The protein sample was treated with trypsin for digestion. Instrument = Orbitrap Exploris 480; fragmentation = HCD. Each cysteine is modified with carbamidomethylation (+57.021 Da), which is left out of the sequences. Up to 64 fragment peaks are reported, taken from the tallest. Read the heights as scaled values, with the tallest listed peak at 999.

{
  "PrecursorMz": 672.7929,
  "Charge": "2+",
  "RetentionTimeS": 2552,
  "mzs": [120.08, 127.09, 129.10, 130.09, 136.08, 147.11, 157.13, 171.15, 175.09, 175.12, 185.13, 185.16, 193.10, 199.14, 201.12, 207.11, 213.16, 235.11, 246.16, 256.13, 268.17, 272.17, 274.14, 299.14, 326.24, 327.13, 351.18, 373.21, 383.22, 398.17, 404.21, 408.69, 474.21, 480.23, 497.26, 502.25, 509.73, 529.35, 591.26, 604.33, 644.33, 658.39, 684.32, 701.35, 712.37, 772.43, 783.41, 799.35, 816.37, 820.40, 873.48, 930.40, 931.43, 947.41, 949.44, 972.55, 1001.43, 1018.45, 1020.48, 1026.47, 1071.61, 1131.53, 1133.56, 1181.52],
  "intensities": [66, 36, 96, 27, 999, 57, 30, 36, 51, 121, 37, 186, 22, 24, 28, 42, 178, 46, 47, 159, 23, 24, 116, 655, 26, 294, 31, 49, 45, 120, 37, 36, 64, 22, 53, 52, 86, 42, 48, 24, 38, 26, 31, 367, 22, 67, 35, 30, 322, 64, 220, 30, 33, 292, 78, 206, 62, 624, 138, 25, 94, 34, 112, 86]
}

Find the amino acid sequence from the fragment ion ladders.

The precursor sits at m/z 672.7929 with charge 2+, so the neutral mass is 1343.571 Da.

y ions in order from the C-terminus, measured from water plus a proton (19.018):
y1 175.12: +156.10 = R
y2 246.16: +71.04 = A
y3 383.22: +137.06 = H
y4 497.26: +114.04 = N
y5 644.33: +147.07 = F
y6 701.35: +57.02 = G
y7 816.37: +115.02 = D
y8 947.41: +131.04 = M
y9 1018.45: +71.04 = A
y10 1181.52: +163.07 = Y
Delta mass, final y ion to intact peptide (MH+): 163.06 = Y

Reading the b ions from the N-terminus, with a proton (1.007) as the start:
b2 327.13: +326.12 = a gap consistent with Y + Y
b3 398.17: +71.04 = A

So the match is YYAMDGFNHAR, and its mass works out to 1343.572 Da.

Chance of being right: 99%
Peak labels: 175.12 is y1+, 246.16 is y2+, 383.22 is y3+, 497.26 is y4+, 644.33 is y5+, 701.35 is y6+, 351.18 is y6++, 816.37 is y7+, 408.69 is y7++, 947.41 is y8+, 474.21 is y8++, 1018.45 is y9+, 509.73 is y9++, 1181.52 is y10+, 591.26 is y10++, 327.13 is b2+, 398.17 is b3+, 480.23 is y4-NH3+, 684.32 is y6-NH3+, 799.35 is y7-NH3+, 1001.43 is y9-NH3+, 299.14 is a2+, 207.11 is internal YA-CO, 235.11 is internal YA, 120.08 is F immonium, 136.08 is Y immonium